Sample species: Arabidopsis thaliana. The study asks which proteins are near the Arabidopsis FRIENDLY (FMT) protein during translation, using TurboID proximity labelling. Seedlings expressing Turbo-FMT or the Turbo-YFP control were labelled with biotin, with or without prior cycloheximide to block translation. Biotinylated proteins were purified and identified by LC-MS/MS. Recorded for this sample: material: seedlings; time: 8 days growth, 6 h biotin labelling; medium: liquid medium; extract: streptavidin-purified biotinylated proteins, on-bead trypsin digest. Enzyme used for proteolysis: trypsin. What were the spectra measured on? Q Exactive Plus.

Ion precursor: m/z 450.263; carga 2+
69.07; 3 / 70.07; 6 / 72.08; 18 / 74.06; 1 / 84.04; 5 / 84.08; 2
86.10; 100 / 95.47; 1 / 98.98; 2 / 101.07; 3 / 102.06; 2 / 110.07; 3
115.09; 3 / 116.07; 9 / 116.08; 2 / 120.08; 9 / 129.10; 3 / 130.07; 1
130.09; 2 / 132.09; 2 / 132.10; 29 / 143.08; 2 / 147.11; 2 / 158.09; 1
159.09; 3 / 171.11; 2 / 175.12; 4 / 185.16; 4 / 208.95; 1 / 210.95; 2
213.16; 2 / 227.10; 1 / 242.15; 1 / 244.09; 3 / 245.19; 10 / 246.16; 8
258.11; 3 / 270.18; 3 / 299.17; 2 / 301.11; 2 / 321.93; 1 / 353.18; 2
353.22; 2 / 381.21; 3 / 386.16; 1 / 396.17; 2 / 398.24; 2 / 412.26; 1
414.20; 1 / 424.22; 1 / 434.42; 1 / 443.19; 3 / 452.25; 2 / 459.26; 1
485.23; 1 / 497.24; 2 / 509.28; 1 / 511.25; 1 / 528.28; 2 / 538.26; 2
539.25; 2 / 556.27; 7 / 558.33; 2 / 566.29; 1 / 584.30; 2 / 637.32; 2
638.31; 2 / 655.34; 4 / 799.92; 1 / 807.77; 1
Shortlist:
1) AADQGLVIL (prob. 99%)
Matched intensity: 68% | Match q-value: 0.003 | Peptide ends: one end was not made by the enzyme | Order not fixed by the main ion series: none
Ion assignments:
ion	m/z
y1	132.10
y2	245.19
b2	143.08
b3	258.11
b4	386.16
b5	443.19
b6	556.27
b7	655.34
b6-18	538.26
b6-17	539.25
b7-18	637.32
b7-17	638.31
a2	115.09
int(GL)	171.11
int(LV-28)	185.16
int(LV)	213.16
int(DQ)	244.09
int(GLV)	270.18
int(QGL)	299.17
int(DQG)	301.11
int(QGLV)	398.24
int(DQGL)	414.20
V immonium	72.08
Q-17 immonium	84.04
L/I immonium	86.10
Q immonium	101.07